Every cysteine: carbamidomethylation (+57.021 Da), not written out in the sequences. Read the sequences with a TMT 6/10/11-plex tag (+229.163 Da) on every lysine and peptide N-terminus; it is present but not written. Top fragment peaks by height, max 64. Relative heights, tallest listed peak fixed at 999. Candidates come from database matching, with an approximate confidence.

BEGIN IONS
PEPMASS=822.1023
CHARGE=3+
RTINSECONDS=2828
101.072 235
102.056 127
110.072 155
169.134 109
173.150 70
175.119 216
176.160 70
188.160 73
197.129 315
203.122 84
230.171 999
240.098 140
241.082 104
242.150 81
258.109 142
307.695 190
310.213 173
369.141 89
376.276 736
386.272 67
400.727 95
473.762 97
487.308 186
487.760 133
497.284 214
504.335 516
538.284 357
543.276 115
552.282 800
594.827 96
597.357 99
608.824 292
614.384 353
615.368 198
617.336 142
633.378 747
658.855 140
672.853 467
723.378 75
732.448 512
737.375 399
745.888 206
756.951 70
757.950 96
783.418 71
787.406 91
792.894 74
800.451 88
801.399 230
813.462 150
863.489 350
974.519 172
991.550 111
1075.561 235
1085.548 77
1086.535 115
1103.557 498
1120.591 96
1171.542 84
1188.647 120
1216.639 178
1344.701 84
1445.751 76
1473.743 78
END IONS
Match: RLDGESSELQEQMVEQK
Reliability: firm, 99%
PTMs: only the fixed ones
Molecular formula: C97[13C]8H176N26[15N]2O37S
Calculated mass: 2463.2681 Da
Precursor error: +6.9 ppm
Matched intensity: 77%
Bonds covered: 13 of 16
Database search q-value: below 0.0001
Taxon: Mus musculus
Annotated peaks:
101.07,Q immonium
102.06,E immonium
230.17,whole tag
240.10,int(QE-H2O)
242.15,int(LQ)
258.11,int(QE)
307.70,b3++
376.28,y1
386.27,b1
400.73,b5++
487.31,y2-NH3
487.76,b7++
504.34,y2
543.28,b8-H2O++
552.28,b8++
597.36,b3-NH3
608.82,b9++
614.38,b3
615.37,y3-H2O
633.38,y3
672.85,b10++
732.45,y4
737.38,b11++
745.89,y10++
783.42,b5-NH3
792.89,b12-NH3++
800.45,b5
801.40,b12++
863.49,y5
974.52,b7
991.55,y6
1075.56,a8
1085.55,b8-H2O
1086.54,b8-NH3
1103.56,b8
1120.59,y7
1188.65,a9
1216.64,b9
1344.70,b10
1445.75,a11
1473.74,b11

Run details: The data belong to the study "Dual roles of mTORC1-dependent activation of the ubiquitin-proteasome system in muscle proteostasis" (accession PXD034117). Source organism: Mus musculus. Conditions of this sample: material: skeletal muscle. Enzymatic digestion was performed using trypsin. For these measurements the instrument was Q Exactive HF.